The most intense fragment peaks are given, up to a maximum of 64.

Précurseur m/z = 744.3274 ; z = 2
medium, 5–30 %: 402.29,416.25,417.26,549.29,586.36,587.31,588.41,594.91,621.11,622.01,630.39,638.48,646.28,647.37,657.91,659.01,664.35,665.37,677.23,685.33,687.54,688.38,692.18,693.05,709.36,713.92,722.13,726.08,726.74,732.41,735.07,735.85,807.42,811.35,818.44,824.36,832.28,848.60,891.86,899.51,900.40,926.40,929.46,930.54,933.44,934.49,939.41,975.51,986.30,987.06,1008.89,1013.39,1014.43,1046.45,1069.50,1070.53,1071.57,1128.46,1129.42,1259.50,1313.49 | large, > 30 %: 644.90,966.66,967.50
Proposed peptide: LDMDSDFDFGAVR 99%
Elemental formula: C64H94N16O23S
Precursor mass error: +0.3 ppm
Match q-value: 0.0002
Protein match: Survival protein SurE-like phosphatase/nucleotidase domain-containing protein (KP509_18G063200, A0A8T2SQ37)
Organism: Ceratopteris richardii
Measured neutral mass: 1486.640 Da
Annotation:
402.29  y4
549.29  y5
630.39  y11^2+
646.28  y6-H2O
647.37  y6-H2O isotope
664.35  y6
665.37  y6 isotope
677.23  b6
811.35  y7
824.36  b7
926.40  y8
939.41  b8
1013.39  y9
1014.43  y9 isotope
1128.46  y10
1129.42  y10 isotope
1259.50  y11
1313.49  b12

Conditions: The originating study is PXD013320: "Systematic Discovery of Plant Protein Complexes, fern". Sample source (organism): Ceratopteris richardii. Sample details: run type: fraction series; material: frond extract; extract: native extract, size exclusion chromatography. Peptides were produced with trypsin as the protease. Run on Orbitrap Fusion. Expect fragment mass errors of up to 0.5 m/z.